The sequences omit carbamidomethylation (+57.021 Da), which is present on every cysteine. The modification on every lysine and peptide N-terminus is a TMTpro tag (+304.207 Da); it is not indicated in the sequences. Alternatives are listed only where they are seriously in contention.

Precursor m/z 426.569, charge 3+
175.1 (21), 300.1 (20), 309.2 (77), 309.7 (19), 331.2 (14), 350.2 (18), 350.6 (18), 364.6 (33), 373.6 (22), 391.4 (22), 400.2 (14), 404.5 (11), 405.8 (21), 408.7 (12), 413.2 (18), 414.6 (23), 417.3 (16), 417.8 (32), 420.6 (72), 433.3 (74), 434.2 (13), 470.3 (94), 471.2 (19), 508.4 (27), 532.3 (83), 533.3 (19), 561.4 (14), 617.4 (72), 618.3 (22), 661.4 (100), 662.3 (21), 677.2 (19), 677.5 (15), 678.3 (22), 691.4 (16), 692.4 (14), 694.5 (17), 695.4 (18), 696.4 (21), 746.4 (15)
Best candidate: GAVEFGTHR (prob. 99%)
Molecular formula: C50[13C]7H89N15[15N]2O16; Share of listed intensity explained: 62%; Backbone bonds with an ion: 5 of 8; Taxon: Streptomyces formicae; Order not fixed by the main ion series: G1-V3, T7-H8
Peak assignments:
| m/z | ion |
|---|---|
| 175.1 | y1 +R |
| 413.2 | y3 +TH |
| 470.3 | y4 +G |
| 617.4 | y5 +F |
| 309.2 | y5++ |
| 746.4 | y6 +E |
| 373.6 | y6++ |
| 532.3 | b3 +GAV |
| 661.4 | b4 +E |
| 331.2 | b4++ |
| 433.3 | b2 or b6++ |
| 420.6 | parent-H2O+++ |
| 471.2 | y4 M+1 |
| 533.3 | b3 M+1 |
| 618.3 | y5 M+1 |
| 662.3 | b4 M+1 |

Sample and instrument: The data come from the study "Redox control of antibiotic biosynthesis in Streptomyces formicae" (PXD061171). Source organism: Streptomyces formicae. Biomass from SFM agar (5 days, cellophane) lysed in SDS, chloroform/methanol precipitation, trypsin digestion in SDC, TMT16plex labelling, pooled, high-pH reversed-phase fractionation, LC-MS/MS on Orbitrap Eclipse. The digest was prepared with trypsin. Acquired on Orbitrap Eclipse with CID. The fragment scans are low resolution (about ±0.5 m/z).